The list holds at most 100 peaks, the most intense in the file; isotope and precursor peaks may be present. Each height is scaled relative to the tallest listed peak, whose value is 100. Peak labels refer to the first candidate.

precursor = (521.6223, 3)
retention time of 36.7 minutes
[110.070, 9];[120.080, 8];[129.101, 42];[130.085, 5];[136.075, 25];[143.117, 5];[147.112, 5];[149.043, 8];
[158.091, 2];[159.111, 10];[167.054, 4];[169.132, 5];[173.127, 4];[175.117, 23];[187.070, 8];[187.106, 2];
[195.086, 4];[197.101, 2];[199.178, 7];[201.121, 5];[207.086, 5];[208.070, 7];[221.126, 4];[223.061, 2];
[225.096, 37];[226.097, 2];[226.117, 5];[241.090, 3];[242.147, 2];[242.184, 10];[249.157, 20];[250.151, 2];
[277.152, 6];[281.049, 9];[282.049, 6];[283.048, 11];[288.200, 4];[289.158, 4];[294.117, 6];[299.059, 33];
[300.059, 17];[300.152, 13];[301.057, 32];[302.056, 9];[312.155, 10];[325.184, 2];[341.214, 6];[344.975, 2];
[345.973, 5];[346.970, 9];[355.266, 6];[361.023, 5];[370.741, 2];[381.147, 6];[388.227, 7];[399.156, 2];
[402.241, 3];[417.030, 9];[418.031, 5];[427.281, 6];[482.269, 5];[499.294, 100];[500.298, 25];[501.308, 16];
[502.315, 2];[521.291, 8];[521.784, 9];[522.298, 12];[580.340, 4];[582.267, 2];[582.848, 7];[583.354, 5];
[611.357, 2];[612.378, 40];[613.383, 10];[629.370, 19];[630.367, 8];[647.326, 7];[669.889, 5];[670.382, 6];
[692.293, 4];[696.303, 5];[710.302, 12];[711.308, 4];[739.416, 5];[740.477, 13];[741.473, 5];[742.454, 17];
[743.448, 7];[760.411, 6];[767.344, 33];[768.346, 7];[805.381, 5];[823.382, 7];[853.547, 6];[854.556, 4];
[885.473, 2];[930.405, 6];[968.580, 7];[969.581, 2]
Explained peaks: 175.12 [y1 +R] | 402.24 [y3 +QV] | 499.29 [y4 +P] | 250.15 [y4(2+)] | 612.38 [y5 +I] | 740.48 [y6 +K] | 370.74 [y6(2+)] | 853.55 [y7 +L] | 427.28 [y7(2+)] | 968.58 [y8 +D] | 582.85 [y10(2+) +PV] | 669.89 [y12(2+) +SS] | 225.10 [b2 +SH] | 399.16 [b4 +SS] | 710.30 [b7 +PVD] | 823.38 [b8 +L] | 158.09 [y1-NH3] | 482.27 [y4-NH3] | 207.09 [b2-H2O] | 294.12 [b3-H2O] | 381.15 [b4-H2O] | 692.29 [b7-H2O] | 805.38 [b8-H2O] | 197.10 [a2] | 312.16 [internal PVD] | 325.18 [internal PQV] | 355.27 [internal LKI] | 110.07 [imm H] | 226.10 [b2 iso1] | 500.30 [y4 iso1] | 583.35 [y10(2+) iso1] | 613.38 [y5 iso1] | 711.31 [b7 iso1] | 854.56 [y7 iso1] | 969.58 [y8 iso1]
Possible sequences:
- SHSSPVDLKIPQVR [0.99]
Formula: C68H115N21O21 | Theoretical neutral mass: 1561.8576 Da | Precursor error: -8.0 ppm | Organism: Homo sapiens | Observed mass: 1561.845 Da | Residues the ladder does not order: S1-H2, P5-V6, Q12-V13

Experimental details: Sample from Homo sapiens. Fragmented by HCD.